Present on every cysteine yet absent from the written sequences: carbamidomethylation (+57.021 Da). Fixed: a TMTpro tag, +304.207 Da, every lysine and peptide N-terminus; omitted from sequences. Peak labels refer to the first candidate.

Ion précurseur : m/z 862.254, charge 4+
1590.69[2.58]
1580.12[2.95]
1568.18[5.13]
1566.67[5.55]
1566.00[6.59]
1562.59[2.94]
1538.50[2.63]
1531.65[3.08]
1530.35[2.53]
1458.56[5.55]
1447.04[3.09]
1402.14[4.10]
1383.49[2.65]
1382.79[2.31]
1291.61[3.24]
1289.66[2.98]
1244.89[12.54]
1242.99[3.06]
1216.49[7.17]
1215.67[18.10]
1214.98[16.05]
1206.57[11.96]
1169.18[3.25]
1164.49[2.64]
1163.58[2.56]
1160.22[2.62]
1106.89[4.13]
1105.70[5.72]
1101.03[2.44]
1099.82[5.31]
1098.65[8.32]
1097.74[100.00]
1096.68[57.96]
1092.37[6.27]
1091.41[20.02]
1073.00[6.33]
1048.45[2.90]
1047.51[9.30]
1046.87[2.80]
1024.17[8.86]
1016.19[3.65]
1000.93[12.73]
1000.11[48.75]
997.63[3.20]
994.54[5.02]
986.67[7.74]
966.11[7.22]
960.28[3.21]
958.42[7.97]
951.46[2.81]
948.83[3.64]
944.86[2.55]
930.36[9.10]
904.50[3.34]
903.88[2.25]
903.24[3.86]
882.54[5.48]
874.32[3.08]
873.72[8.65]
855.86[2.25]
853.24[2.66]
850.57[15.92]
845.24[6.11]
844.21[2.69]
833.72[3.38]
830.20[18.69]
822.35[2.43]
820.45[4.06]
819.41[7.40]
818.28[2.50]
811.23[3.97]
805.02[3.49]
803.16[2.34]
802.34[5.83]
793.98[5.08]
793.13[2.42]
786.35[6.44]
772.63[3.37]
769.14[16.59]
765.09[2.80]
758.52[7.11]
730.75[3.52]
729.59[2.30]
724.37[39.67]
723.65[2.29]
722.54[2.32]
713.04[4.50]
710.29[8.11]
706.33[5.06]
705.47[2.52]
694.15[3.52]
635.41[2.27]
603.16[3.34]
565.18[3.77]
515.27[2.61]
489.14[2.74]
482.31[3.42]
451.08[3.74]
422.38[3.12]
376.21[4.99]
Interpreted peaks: b1 (376.21), y4 (706.33), b9 2+ (724.37), y13 2+ (793.98), b5 (802.34), b5 M+1 (803.16), y19 3+ (830.20), y14 2+ (850.57), b13 2+ (930.36), b7 (958.42), y17 2+ (1000.11), y8 (1163.58), y19 2+ (1244.89)
Plausible peptides: {"AINQAGVGKPSDLAGPVVAETRPGTK": 0.99}
Modified residues: only the fixed ones
Formula: C133[13C]21H260N36[15N]6O45
Backbone bonds with an ion: 8 of 25
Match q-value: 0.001
From protein: Myomesin-1 (MYOM1, P52179)
Species: Homo sapiens
Neutral mass: 3444.987 Da
Residues the ladder does not order: I2-A5, G6-V7, G8-K9, P10-D12, A14-V18, A19-R22, P23-K26

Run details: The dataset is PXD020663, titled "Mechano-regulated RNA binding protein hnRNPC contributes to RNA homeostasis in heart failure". Taxonomy: Homo sapiens. The study asks how extracellular matrix remodelling in heart failure changes the RNA-binding protein hnRNPC, its localisation to the sarcomeric Z-disk, and alternative splicing. The proteomics part uses hnRNPC immunoprecipitation and TMT-labelled quantitative proteomics. Proteins were digested with trypsin. Which instrument and fragmentation? Orbitrap Fusion Lumos and CID. The fragment scans are low resolution (about ±0.5 m/z).